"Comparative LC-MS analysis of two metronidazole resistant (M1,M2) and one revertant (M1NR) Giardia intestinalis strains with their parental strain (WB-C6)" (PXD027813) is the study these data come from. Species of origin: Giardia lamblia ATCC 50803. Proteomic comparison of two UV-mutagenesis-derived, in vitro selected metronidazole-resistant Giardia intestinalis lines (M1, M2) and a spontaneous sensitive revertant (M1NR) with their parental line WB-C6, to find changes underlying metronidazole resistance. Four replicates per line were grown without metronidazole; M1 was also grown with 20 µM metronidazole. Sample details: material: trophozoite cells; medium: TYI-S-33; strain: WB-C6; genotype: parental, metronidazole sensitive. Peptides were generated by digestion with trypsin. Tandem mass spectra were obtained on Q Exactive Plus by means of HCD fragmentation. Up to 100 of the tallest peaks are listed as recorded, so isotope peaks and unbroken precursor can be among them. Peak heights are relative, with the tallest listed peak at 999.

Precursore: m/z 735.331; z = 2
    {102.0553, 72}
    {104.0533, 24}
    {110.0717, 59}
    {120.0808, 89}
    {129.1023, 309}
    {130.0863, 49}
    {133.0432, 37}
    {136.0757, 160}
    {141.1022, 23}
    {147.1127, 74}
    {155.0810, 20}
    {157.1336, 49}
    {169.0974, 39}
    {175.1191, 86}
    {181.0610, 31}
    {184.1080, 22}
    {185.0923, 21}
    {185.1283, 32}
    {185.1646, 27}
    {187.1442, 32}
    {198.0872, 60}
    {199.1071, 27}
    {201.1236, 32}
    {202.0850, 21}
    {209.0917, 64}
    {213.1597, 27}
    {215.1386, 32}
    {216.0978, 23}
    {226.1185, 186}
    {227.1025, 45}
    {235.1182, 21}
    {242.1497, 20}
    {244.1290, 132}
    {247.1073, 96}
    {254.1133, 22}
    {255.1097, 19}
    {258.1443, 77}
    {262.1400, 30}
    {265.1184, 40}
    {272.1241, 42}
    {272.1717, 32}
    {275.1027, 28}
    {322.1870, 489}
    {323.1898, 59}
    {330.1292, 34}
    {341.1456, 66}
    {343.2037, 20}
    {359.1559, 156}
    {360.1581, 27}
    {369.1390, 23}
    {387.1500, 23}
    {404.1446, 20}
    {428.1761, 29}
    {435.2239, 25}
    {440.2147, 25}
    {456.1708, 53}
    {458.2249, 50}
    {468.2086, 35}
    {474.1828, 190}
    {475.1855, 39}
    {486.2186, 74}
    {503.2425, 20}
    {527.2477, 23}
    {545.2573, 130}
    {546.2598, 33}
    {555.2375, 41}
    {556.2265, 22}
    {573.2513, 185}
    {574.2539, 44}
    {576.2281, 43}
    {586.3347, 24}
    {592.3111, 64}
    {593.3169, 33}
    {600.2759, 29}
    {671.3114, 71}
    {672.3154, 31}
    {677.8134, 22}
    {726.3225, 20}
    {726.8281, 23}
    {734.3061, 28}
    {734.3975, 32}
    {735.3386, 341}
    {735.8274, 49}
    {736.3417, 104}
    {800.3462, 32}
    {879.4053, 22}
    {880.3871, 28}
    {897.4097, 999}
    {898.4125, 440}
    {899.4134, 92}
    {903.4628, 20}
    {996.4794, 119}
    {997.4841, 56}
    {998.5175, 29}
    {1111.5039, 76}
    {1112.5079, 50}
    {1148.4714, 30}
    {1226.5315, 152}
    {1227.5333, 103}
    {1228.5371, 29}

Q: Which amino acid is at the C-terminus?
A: R = arginine.

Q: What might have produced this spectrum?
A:
* DKDDVPESFDFR (prob. 99%)

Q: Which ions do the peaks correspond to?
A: 102.06 imm E, 120.08 imm F, 175.12 y1, 226.12 b2-H2O, 227.10 b2-NH3, 244.13 b2, 322.19 y2, 323.19 y2 iso1, 330.13 int. DDV, 341.15 b3-H2O, 359.16 b3, 360.16 b3 iso1, 456.17 b4-H2O, 458.22 int. KDDV, 474.18 b4, 475.19 b4 iso1, 545.26 a5, 546.26 a5 iso1, 555.24 b5-H2O, 556.23 b5-NH3, 573.25 b5, 574.25 b5 iso1, 576.23 int. PESFD, 671.31 y5, 672.32 y5 iso1, 677.81 y11++, 726.32 precursor-H2O++, 726.83 precursor-H2O++ iso1, 879.41 y7-H2O, 880.39 y7-NH3, 897.41 y7, 898.41 y7 iso1, 899.41 y7 iso2, 996.48 y8, 997.48 y8 iso1, 1111.50 y9, 1112.51 y9 iso1, 1148.47 b10, 1226.53 y10, 1227.53 y10 iso1, 1228.54 y10 iso2